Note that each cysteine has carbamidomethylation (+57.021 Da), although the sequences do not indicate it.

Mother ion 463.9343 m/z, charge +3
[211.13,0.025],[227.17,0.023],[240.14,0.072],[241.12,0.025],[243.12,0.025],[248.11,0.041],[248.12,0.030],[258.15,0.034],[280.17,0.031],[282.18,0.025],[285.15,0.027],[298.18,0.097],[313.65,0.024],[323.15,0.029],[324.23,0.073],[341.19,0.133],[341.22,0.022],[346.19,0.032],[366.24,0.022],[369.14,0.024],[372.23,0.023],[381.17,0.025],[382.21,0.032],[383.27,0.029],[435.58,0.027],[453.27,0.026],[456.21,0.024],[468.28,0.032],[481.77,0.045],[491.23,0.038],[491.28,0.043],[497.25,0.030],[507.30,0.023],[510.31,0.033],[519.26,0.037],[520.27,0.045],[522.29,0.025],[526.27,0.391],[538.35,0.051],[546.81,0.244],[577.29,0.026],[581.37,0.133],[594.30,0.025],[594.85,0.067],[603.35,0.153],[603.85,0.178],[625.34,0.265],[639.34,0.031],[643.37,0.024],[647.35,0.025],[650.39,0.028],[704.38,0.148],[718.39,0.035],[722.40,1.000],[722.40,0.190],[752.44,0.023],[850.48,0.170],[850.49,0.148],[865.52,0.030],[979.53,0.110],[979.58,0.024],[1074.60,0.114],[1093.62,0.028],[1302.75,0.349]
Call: SPLLEKPVGQHGK (confidence 0.99)
Modified residues: none
Elemental formula: C62H104N18O18
Calculated monoisotopic mass: 1388.7776 Da
Precursor error: +2.5 ppm
Matched intensity: 71%
Protein match: Purine nucleoside phosphorylase (BruAb1_1519, Q57BY7)
Location: 10-22
Organism: Brucella abortus
Order not shown by the fragments: G9-Q10, H11-K13
Marked peaks: 227.17 int. LL; 240.14 int. EK-H2O; 258.15 int. EK; 280.17 b3-H2O; 285.15 int. VGQ; 298.18 b3; 324.23 int. PLL; 341.19 y3; 382.21 int. PVGQ; 453.27 int. PLLE; 468.28 int. LEKP; 522.29 b5-H2O; 526.27 y5; 546.81 y10++; 581.37 int. PLLEK; 594.85 y11-NH3++; 603.35 y11++; 603.85 y11++ M+1; 625.34 y6; 643.37 y12-NH3++; 650.39 b6-H2O; 722.40 y7; 850.49 y8; 979.53 y9; 1074.60 y10-H2O; 1302.75 y12

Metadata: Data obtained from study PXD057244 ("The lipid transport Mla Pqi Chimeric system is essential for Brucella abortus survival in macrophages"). The biological source of the sample is Brucella abortus. The proteins underwent trypsin digestion. Spectra from timsTOF Pro.